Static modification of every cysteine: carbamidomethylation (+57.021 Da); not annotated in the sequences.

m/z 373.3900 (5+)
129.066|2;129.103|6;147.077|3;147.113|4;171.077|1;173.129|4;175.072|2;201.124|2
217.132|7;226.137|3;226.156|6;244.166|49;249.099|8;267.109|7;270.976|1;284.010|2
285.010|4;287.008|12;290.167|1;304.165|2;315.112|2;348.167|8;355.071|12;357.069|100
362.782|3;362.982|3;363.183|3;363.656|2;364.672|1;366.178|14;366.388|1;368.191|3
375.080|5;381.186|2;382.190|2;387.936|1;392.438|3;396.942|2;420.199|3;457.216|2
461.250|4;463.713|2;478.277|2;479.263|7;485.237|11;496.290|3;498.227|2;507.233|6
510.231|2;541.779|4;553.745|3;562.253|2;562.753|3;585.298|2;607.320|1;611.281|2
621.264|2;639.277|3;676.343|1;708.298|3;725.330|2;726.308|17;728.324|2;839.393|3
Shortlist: {"EHVLQSSLSQ[Deamidated]EHKDPK": 0.99}
PTMs: deamidation on Q10 | Molecular formula: C79H127N23O29 | Calculated mass: 1861.9170 Da | Backbone bonds with an ion: 9 of 15 | From protein: DNA-binding protein RFX5 (RFX5, P48382) | Position in protein: 597-612 | Order not shown by the fragments: E1-H2, S9-D14
Fragment assignments:
244.166  y2
366.178  b3
485.237  y8(2+)
249.099  b2-18
348.167  b3-18
479.263  b4
267.109  b2
129.103  y1-18
226.156  y2-18
147.113  y1
541.779  y9(2+)
461.250  b4-18
368.191  y6-18(2+)
382.190  b7-18(2+)
478.277  internal HVLQ
510.231  internal EHKD
304.165  b5(2+)
585.298  y10(2+)
607.320  b5
676.343  b6-18

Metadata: Species sampled: Homo sapiens. Protease used: trypsin. Spectra were acquired by HCD fragmentation.